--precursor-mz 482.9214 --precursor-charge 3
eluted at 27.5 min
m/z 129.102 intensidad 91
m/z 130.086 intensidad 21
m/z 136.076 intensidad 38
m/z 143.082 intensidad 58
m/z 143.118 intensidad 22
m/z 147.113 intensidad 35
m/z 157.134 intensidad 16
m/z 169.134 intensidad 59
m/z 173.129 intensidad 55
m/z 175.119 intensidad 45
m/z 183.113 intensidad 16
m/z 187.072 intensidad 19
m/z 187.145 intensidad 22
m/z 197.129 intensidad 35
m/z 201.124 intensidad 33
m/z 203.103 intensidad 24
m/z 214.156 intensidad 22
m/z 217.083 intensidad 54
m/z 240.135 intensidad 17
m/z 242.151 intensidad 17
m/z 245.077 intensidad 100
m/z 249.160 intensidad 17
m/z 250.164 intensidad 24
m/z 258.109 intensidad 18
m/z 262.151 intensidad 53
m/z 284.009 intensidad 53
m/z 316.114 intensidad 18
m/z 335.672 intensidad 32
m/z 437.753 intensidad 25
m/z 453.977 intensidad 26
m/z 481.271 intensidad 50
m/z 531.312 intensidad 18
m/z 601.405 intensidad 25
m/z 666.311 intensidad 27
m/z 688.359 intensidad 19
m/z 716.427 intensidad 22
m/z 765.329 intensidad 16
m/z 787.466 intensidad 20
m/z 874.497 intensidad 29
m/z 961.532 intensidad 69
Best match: AAN[Deamidated]EVSSADVKQVK
How sure: 0.99
Modifications: deamidation on N3 | Elemental formula: C60H103N17O24 | Calculated mass: 1445.7362 Da | Mass error: +4.3 ppm | Matched intensity: 37% | Bonds covered: 9 of 13 | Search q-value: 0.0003 | Source protein: Limbic system-associated membrane protein (LSAMP, Q13449) | Residues: 199-212 | Organism: Homo sapiens | Order taken from the database: E4-V5, V10-V13
Assigned peaks: 129.102 y1-18 | 961.532 y9 | 143.082 b2 | 481.271 y9^2+ | 147.113 y1 | 874.497 y8 | 601.405 y5 | 437.753 y8^2+ | 716.427 y6 | 130.086 y1-17 | 787.466 y7 | 688.359 y13^2+ | 258.109 b3 | 316.114 int AN[Deamidated]E

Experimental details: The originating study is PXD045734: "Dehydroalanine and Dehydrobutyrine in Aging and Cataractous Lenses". The sample analysed here came from Homo sapiens. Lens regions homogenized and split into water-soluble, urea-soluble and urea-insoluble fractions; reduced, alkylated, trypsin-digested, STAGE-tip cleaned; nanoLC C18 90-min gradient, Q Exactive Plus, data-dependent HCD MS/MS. Conditions of this sample: material: lens fiber cells; extract: urea-insoluble fraction; lens region: cortex. Protease: trypsin. Fragmentation used: HCD.